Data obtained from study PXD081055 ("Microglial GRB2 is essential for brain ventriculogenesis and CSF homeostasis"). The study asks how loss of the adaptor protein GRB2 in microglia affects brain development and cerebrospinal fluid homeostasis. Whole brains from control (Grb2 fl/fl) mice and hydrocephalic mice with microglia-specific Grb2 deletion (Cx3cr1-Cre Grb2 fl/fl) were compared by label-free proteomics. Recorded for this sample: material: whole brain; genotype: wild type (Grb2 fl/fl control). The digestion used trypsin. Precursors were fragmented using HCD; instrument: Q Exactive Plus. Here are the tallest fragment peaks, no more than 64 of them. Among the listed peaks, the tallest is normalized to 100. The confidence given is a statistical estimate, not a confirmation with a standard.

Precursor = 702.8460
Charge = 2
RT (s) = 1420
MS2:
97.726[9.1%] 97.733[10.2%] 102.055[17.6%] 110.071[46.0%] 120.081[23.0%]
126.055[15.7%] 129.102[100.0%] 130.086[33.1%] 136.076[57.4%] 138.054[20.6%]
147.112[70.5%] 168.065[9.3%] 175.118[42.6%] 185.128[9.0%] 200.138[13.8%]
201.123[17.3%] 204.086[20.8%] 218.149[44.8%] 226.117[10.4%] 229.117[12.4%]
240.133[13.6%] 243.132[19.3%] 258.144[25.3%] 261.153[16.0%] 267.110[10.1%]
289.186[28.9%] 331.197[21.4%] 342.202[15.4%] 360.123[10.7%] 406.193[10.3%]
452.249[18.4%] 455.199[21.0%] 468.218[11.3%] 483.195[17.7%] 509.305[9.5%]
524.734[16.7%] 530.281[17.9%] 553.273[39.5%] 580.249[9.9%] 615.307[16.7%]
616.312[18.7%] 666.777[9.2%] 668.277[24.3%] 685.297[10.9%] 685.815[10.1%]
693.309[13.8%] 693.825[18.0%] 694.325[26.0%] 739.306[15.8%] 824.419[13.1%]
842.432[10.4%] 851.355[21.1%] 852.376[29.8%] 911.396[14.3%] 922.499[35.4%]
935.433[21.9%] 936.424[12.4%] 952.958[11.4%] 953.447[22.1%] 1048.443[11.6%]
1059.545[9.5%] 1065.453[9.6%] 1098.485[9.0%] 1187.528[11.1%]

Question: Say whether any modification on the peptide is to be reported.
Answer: No.

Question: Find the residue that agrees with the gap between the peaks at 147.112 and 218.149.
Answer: Peak-to-peak difference 71.037; matches alanine (A), residue mass 71.037.

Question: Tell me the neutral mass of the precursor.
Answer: The expression (m/z − 1.00728) × 2 evaluates to 1403.677 Da.

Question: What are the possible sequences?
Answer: SSGNHGQALTYAAK 0.99

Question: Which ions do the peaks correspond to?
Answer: [(110.071, "imm H"), (129.102, "y1-H2O"), (130.086, "y1-NH3"), (136.076, "imm Y"), (147.112, "y1"), (185.128, "int AL"), (200.138, "y2-H2O"), (201.123, "y2-NH3"), (218.149, "y2"), (289.186, "y3"), (452.249, "y4"), (455.199, "a5"), (468.218, "b10-H2O++"), (483.195, "b5"), (530.281, "y10++"), (668.277, "b7"), (694.325, "parent-NH3++"), (739.306, "b8"), (922.499, "y9"), (935.433, "b10-H2O"), (936.424, "b10-NH3"), (953.447, "b10"), (1059.545, "y10"), (1098.485, "b11-H2O"), (1187.528, "b12")]

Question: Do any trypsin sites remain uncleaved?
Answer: None were missed.